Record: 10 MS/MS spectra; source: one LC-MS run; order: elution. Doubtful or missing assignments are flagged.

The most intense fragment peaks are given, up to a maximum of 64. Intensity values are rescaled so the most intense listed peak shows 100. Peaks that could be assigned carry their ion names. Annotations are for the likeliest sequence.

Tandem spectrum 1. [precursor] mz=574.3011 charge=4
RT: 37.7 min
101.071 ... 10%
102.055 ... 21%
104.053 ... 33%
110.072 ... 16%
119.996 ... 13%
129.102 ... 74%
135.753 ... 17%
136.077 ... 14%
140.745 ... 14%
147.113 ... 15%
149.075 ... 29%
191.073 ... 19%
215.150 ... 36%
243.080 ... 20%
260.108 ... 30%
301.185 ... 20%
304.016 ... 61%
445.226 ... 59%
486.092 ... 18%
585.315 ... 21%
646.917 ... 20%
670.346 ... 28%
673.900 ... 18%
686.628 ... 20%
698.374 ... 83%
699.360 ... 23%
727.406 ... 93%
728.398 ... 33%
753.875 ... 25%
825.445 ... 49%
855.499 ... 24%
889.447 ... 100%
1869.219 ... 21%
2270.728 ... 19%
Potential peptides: unknown

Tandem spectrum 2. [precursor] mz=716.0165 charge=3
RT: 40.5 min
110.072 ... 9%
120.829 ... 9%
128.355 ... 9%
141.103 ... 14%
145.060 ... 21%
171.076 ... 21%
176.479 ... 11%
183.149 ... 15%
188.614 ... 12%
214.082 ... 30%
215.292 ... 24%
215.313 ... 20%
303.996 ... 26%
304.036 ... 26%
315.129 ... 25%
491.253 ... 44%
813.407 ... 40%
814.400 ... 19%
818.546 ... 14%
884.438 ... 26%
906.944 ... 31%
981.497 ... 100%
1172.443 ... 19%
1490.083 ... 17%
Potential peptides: unidentified

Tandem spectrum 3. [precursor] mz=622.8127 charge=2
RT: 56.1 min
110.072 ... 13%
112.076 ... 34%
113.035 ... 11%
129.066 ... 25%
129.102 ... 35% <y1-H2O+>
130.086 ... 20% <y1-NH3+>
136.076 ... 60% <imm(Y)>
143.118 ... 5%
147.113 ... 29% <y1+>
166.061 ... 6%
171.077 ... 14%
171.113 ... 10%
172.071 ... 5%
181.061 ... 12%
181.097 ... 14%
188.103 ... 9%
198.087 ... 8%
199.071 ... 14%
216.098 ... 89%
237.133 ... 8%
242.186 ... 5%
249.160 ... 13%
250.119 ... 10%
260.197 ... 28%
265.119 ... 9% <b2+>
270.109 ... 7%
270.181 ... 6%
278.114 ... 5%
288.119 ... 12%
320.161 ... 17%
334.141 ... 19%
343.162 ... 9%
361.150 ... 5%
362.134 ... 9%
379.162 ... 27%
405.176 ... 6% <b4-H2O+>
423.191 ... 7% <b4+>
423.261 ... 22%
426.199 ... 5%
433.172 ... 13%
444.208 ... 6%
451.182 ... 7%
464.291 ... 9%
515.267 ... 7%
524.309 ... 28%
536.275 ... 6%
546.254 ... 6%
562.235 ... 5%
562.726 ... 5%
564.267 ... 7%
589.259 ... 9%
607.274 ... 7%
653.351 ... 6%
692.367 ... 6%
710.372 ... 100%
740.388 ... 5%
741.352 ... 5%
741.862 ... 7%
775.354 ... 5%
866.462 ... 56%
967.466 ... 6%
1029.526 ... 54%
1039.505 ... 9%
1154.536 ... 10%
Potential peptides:
* TYASAKEAFEK (prob. 0.35)
* other (prob. 0.65)

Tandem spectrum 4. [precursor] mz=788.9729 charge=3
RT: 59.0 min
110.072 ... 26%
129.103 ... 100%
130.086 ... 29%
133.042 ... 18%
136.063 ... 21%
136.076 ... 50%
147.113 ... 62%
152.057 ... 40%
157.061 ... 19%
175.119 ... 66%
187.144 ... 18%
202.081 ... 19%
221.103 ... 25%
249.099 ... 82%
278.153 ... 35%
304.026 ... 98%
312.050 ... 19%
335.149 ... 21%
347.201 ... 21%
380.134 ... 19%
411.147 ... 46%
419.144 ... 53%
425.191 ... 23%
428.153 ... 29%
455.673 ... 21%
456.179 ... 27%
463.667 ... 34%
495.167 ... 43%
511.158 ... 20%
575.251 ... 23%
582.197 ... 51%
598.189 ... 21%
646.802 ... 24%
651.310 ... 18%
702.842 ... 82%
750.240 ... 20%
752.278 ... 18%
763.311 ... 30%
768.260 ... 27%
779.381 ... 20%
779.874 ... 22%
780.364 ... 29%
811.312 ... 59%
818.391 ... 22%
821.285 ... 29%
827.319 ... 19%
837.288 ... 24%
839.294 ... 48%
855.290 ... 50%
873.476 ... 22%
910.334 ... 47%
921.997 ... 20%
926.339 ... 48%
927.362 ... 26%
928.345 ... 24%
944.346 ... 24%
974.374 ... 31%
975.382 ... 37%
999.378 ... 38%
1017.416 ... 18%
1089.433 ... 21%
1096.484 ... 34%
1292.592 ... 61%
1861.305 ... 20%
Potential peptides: no peptide assigned

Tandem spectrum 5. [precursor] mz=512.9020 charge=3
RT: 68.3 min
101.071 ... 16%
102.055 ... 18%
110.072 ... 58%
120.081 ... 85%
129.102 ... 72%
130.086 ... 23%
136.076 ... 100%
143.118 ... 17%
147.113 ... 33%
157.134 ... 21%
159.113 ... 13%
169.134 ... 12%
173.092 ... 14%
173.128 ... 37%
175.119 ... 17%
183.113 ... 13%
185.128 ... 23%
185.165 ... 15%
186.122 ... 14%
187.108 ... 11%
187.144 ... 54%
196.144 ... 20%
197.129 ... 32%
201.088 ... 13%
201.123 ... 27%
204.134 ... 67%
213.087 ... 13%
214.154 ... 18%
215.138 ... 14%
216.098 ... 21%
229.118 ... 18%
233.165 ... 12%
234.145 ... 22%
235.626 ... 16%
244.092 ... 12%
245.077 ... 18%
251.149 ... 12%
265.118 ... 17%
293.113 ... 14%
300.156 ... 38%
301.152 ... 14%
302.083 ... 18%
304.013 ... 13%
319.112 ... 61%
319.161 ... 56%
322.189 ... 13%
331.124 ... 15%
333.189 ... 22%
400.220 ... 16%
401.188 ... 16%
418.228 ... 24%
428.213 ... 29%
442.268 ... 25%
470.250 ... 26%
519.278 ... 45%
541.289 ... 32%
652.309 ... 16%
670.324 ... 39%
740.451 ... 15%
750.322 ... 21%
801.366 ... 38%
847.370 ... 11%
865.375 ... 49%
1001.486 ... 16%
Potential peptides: not identified

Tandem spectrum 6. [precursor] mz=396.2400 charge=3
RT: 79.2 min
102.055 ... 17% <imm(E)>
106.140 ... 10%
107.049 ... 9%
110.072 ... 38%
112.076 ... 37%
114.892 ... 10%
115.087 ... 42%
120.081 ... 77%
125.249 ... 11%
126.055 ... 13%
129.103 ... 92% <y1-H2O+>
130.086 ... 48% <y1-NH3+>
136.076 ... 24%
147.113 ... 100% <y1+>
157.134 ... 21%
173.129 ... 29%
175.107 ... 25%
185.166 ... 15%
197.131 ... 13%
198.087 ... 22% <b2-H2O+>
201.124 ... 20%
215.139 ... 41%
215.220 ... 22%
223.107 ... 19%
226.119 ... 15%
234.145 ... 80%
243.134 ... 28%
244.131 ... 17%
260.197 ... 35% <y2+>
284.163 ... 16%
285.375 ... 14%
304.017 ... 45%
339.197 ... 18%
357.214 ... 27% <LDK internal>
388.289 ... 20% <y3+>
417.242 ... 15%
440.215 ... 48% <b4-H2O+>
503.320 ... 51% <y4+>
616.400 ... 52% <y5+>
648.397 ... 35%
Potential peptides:
* QSLEILDKLK (prob. 0.95)
Stretches of unproven order: Q1-I5

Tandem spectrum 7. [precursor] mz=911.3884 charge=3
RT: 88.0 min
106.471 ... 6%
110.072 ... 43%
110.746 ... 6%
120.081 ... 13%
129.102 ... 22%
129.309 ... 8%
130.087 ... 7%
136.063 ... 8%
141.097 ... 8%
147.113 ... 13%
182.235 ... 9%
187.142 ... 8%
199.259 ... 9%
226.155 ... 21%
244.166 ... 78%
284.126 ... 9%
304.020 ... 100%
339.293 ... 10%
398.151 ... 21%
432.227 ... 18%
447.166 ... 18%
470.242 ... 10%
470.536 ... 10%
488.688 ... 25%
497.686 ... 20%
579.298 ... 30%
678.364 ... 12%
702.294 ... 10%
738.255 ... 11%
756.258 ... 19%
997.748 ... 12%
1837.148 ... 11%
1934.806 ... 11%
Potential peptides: no reliable match

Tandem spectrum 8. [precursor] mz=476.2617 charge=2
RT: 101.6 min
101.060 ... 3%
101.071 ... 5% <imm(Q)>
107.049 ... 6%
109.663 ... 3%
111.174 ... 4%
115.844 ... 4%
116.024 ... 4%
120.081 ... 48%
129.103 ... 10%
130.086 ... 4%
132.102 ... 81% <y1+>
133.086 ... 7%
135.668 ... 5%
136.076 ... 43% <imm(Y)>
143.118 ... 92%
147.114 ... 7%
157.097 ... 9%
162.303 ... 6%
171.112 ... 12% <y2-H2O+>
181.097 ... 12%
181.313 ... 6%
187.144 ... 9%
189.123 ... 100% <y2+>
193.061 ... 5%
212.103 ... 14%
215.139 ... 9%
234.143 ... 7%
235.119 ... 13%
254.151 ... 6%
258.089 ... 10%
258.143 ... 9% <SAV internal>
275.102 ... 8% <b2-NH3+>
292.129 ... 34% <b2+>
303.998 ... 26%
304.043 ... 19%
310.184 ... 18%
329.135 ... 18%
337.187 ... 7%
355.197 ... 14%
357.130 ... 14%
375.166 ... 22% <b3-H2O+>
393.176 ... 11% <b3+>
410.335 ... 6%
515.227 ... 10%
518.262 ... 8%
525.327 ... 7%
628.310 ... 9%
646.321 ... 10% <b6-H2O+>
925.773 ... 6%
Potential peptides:
* YQTLSAVGL (prob. 0.70)
* other (prob. 0.30)

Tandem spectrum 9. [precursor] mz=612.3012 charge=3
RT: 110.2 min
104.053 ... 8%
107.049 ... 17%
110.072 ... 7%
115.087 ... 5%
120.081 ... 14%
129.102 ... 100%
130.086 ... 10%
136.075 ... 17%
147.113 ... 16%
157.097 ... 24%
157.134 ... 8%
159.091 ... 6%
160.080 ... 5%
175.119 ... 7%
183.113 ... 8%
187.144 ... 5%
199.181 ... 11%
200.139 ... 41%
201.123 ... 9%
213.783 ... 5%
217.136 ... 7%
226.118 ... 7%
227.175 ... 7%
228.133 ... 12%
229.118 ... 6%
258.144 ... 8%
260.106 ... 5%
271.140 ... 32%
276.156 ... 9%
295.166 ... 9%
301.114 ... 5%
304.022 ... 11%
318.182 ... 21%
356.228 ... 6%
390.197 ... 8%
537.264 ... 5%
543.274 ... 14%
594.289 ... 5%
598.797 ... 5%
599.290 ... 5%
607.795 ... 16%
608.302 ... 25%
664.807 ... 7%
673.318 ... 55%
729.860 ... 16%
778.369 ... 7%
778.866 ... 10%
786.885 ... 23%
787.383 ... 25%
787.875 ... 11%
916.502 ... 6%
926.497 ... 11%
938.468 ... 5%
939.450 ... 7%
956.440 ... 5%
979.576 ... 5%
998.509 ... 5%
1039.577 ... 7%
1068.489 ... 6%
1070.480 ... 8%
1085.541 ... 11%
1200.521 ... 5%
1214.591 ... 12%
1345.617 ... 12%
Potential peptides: not identified

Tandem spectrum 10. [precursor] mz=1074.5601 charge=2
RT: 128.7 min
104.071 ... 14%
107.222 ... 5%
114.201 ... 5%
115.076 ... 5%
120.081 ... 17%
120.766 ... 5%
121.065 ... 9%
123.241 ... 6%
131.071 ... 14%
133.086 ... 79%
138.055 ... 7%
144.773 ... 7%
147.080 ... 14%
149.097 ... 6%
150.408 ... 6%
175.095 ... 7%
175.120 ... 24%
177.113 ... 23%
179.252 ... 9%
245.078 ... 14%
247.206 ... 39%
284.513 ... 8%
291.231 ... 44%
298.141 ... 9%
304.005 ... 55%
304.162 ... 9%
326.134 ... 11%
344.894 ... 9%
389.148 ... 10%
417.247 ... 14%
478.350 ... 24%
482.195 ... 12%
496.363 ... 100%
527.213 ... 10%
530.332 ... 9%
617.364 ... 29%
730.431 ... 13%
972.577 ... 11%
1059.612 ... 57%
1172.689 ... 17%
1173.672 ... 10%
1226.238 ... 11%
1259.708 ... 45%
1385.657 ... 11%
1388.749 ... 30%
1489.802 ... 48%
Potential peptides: none found

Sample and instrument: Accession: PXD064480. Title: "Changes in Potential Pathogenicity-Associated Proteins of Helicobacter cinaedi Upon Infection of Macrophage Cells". The sample is from Helicobacter cinaedi CCUG 18818 = ATCC BAA-847. Sample conditions: strain: ATCC BAA-847. enzyme=trypsin. Mass spectrometer used: Q Exactive HF.